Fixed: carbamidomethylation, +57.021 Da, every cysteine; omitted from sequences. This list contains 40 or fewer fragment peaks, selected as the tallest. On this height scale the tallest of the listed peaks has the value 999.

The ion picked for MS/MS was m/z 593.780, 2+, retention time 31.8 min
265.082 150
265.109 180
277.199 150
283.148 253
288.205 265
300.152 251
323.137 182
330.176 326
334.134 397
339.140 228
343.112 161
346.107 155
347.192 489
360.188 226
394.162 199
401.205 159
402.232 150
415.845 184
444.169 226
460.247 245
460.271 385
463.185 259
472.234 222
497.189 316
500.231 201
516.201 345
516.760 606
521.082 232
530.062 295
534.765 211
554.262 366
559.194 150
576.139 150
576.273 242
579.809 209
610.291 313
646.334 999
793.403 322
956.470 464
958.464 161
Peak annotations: y3 347.192 | y4 460.271 | y6 646.334 | y7 793.403 | y8 956.470 | b3 394.162 | internal-GEI 300.152
Peptide: TEYFGEIEAK, 0.99
Elemental formula: C54H79N11O19
Cleavages seen: 5 of 9
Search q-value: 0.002
Protein's organism: Amphora coffeiformis
Neutral mass: 1185.545 Da
Order taken from the database: T1-E2, G5-E6, E8-K10

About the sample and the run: The sample is from Amphora coffeiformis. Recorded for this sample: material: adhesive trail material; extract: purified HMW component; treatment: anhydrous HF; method: Impact HD QTOF, 60 min gradient. The digestion used trypsin.